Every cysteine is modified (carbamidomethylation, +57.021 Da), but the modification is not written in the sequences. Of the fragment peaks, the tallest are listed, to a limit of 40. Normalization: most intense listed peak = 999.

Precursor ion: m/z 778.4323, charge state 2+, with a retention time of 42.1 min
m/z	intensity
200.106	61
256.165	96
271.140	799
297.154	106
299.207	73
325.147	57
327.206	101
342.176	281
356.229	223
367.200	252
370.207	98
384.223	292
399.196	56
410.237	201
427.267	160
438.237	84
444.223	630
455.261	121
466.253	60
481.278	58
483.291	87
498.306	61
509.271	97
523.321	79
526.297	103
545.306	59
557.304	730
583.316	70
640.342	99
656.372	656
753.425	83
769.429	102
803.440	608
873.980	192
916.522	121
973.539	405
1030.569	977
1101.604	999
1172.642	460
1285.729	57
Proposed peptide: IAAAQASLAQKAGEAR (prob. 90%)
Calculated mass: 1554.8478 Da; Precursor error: +1.4 ppm; Matched intensity: 41%; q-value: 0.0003; Observed mass: 1554.850 Da; Residues whose order the peaks leave open: I1-A3, S7-R16
Peak annotations:
256.165: b3
271.140: internal-AAQ
299.207: a4
327.206: b4
342.176: internal-AAAQ
427.267: a5
438.237: b5-NH3
455.261: b5
498.306: a6
509.271: b6-NH3
526.297: b6
769.429: prec-H2O 2+
1030.569: y10
1101.604: y11

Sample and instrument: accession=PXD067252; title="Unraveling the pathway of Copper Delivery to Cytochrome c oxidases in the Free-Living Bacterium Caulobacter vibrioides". Sample species: Caulobacter vibrioides NA1000. The sample: strain: NA1000; material: whole cells. Proteins were proteolysed with trypsin. Data were collected on timsTOF Pro.